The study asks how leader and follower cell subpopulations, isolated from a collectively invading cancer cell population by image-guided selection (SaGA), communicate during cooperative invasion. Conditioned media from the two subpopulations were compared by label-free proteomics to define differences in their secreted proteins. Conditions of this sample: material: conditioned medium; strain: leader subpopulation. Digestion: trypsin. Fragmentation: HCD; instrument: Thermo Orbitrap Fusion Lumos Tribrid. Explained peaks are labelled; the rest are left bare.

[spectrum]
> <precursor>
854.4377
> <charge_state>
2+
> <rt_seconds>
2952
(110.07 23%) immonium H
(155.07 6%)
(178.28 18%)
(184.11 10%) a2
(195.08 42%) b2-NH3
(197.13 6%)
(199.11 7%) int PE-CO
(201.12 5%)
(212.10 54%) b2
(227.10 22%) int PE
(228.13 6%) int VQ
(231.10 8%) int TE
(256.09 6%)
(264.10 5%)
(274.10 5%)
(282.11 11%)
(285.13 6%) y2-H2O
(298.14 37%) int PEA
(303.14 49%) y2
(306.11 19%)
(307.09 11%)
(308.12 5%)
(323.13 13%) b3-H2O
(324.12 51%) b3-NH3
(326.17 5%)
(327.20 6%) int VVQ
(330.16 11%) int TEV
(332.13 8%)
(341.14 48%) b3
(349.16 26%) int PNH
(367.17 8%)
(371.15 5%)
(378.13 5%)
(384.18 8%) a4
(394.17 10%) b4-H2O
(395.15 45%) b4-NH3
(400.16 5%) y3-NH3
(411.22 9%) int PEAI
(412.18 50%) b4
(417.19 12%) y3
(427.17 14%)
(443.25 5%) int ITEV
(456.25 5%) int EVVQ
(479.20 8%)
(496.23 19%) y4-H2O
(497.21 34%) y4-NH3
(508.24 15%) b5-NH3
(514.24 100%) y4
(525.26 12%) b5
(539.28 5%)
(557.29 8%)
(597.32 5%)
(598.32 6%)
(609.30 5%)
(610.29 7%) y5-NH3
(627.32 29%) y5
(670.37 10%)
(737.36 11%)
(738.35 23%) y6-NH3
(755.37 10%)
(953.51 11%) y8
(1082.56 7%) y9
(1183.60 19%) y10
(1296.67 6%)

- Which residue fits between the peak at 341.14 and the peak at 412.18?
  Gap of 71.04 observed, consistent with residue mass 71.04 for alanine (A).

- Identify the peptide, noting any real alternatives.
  {"NPEAITEVVQLPNHF": "99%"}

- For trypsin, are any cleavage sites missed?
  No missed sites.

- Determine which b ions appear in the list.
  b2, b3, b4 and b5.